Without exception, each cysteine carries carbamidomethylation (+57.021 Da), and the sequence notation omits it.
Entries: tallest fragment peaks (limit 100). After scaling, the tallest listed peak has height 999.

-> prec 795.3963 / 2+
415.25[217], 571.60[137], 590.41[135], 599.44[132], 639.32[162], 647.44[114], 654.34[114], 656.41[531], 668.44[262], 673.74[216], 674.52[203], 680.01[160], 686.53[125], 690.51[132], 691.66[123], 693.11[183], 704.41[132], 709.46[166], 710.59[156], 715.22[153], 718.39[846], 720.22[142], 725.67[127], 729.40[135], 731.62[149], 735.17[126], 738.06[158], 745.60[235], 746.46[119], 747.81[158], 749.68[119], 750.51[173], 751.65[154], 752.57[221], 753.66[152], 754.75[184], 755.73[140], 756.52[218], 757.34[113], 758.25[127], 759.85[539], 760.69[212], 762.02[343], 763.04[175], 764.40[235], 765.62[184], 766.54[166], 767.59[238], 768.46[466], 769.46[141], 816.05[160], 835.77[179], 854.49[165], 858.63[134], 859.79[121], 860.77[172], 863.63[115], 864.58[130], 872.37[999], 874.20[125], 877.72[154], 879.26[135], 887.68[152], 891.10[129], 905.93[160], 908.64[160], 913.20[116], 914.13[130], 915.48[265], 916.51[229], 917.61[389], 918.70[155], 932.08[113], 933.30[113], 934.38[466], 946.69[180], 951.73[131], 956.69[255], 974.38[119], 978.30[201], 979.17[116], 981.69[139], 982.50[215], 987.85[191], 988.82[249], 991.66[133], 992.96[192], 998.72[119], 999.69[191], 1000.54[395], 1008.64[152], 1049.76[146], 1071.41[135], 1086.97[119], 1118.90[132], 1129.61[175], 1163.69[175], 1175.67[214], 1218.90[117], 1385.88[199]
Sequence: LAELYGASEGPSPLW [near certain, 99%]
Formula: C74H108N16O23
Monoisotopic mass: 1588.7773 Da
Mass error: +0.5 ppm
Cleavages seen: 7 of 14
From protein: Cadherin-20 (Cdh20, Q5DWV1)
Location: 787-801
Taxon: Rattus norvegicus
Marked peaks:
mz,ion
872.37,y(8)
718.39,b(7)
656.41,y(6)
934.38,b(9)
1000.54,y(10)
415.25,y(3)
1175.67,b(12)
1163.69,y(11)
590.41,b(5)
599.44,y(5)
647.44,b(6)

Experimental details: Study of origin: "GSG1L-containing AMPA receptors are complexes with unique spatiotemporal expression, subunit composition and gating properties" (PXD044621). The origin of the sample is Rattus norvegicus. Sample details: material: brain membranes; extract: affinity purified protein complexes, in-gel tryptic digest. Enzymatic digestion was performed using trypsin. Instrument: LTQ Orbitrap Elite. Fragments were measured at unit resolution, so match them within 0.5 m/z.